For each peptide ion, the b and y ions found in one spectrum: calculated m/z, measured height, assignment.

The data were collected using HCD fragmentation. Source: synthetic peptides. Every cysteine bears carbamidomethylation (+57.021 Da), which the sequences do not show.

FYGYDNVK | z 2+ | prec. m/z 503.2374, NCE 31
858.399  29% "y7" | 695.336  100% "y6" | 646.251  1% "b5" | 638.314  11% "y5" | 531.224  1% "b4" | 475.251  19% "y4" |
429.703  1% "y7++" | 368.160  3% "b3" | 360.224  10% "y3" | 319.661  1% "y5++" | 311.139  11% "b2" | 246.181  5% "y2" |
147.113  17% "y1"

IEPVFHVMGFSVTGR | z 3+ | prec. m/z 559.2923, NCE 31
1336.683  1% "y12" | 1237.615  8% "y11" | 1090.546  21% "y10" | 953.491  66% "b8" | 953.487  66% "y9" | 854.419  90% "y8" |
781.893  5% "y14++" | 723.382  63% "b6" | 723.378  63% "y7" | 717.372  65% "y13++" | 668.845  5% "y12++" | 666.357  12% "y6" |
619.311  33% "y11++" | 545.777  27% "y10++" | 519.289  45% "y5" | 477.249  1% "b8++" | 477.247  1% "y9++" | 432.257  19% "y4" |
362.195  4% "b6++" | 362.193  4% "y7++" | 340.187  1% "b3" | 333.188  28% "y3" | 260.148  2% "y5++" | 243.134  100% "b2" |
232.140  13% "y2" | 216.632  1% "y4++" | 175.119  22% "y1"

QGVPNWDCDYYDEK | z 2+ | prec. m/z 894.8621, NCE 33
1504.568  52% "y11" | 1407.516  12% "y10" | 1293.473  38% "y9" | 1107.394  32% "y8" | 992.367  33% "y7" | 832.336  7% "y6" |
752.788  13% "y11++" | 717.309  38% "y5" | 554.246  33% "y4" | 391.182  27% "y3" | 285.156  97% "b3" | 276.155  43% "y2" |
186.087  100% "b2" | 147.113  27% "y1"

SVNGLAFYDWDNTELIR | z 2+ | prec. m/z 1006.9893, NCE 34
1542.722  22% "y12" | 1471.685  15% "y11" | 1324.617  19% "y10" | 1161.553  15% "y9" | 1046.526  33% "y8" | 745.420  37% "y6" |
689.362  17% "b7" | 358.172  17% "b4" | 288.203  16% "y2" | 187.108  14% "b2" | 175.119  100% "y1"

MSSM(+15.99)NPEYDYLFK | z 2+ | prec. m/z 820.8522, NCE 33
848.419  40% "y6" | 294.181  33% "y2" | 219.080  77% "b2" | 147.113  100% "y1"

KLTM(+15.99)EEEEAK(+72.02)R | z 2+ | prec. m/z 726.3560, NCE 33
704.357  100% "y5" | 575.315  70% "y4" | 446.272  38% "y3" | 375.235  30% "y2" | 175.119  60% "y1"

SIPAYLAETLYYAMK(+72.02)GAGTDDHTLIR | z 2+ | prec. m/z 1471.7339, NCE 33
1996.980  6% "y17" | 1883.896  11% "y16" | 1720.832  22% "y15" | 1557.769  28% "y14" | 1486.732  25% "y13" | 1355.691  31% "y12" |
1155.575  59% "y11" | 1098.554  13% "y10" | 1027.517  20% "y9" | 754.421  40% "y6" | 639.394  100% "y5" | 532.277  14% "b5" |
502.335  13% "y4" | 401.287  8% "y3" | 369.213  10% "b4" | 298.176  10% "b3" | 288.203  9% "y2" | 201.123  7% "b2" |
175.119  23% "y1"

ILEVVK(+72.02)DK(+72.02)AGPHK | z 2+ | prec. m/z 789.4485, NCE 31
1464.806  2% "y12" | 1431.784  1% "b12" | 1351.722  36% "y11" | 1294.725  1% "b11" | 1222.679  31% "y10" | 1197.672  1% "b10" |
1140.651  1% "b9" | 1123.611  72% "y9" | 1069.614  1% "b8" | 1024.542  87% "y8" | 869.498  4% "b7" | 824.426  45% "y7" |
754.471  2% "b6" | 732.906  14% "y12++" | 709.399  33% "y6" | 676.364  18% "y11++" | 611.843  18% "y10++" | 599.340  1% "b10++" |
562.309  20% "y9++" | 554.355  8% "b5" | 535.311  1% "b8++" | 512.775  9% "y8++" | 509.283  26% "y5" | 455.286  36% "b4" |
438.246  45% "y4" | 381.224  20% "y3" | 356.218  86% "b3" | 355.203  1% "y6++" | 284.172  7% "y2" | 227.175  100% "b2" |
147.113  11% "y1"

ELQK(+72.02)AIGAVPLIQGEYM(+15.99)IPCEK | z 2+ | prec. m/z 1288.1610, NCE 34
883.488  44% "b8" | 812.451  50% "b7" | 642.346  89% "b5" | 571.309  100% "b4" | 371.193  88% "b3"

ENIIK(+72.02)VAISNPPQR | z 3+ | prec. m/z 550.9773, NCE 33
981.548  7% "y9" | 882.479  21% "y8" | 840.483  8% "b7" | 811.442  33% "y7" | 769.445  13% "b6" | 698.358  69% "y6" |
670.377  21% "b5" | 611.326  25% "y5" | 497.283  100% "y4" | 477.287  39% "b8++" | 470.261  10% "b4" | 400.230  23% "y3" |
357.177  18% "b3" | 335.692  7% "b5++" | 306.167  1% "y5++" | 303.178  1% "y2" | 249.145  27% "y4++" | 244.093  14% "b2" |
200.619  2% "y3++" | 175.119  17% "y1"

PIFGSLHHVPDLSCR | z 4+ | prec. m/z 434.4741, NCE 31
1200.616  1% "b11" | 1120.532  1% "y9" | 988.536  4% "b9" | 983.473  2% "y8" | 889.468  7% "b8" | 846.414  3% "y7" |
762.872  2% "y13++" | 752.409  16% "b7" | 747.345  13% "y6" | 689.338  4% "y12++" | 660.828  1% "y11++" | 657.354  1% "b12++" |
650.293  22% "y5" | 615.350  2% "b6" | 600.812  15% "b11++" | 560.769  1% "y9++" | 535.266  31% "y4" | 508.917  2% "y13+++" |
502.266  3% "b5" | 494.772  25% "b9++" | 492.240  1% "y8++" | 459.895  1% "y12+++" | 445.238  42% "b8++" | 440.887  1% "y11+++" |
438.572  1% "b12+++" | 423.711  1% "y7++" | 422.182  100% "y3" | 415.234  1% "b4" | 400.877  15% "b11+++" | 376.708  1% "b7++" |
374.182  26% "y9+++" | 374.176  26% "y6++" | 362.535  1% "b10+++" | 358.213  3% "b3" | 335.150  34% "y2" | 330.184  1% "b9+++" |
297.161  3% "b8+++" | 268.136  4% "y4++" | 211.594  11% "y3++" | 211.144  34% "b2" | 175.119  28% "y1" | 168.078  1% "y2++"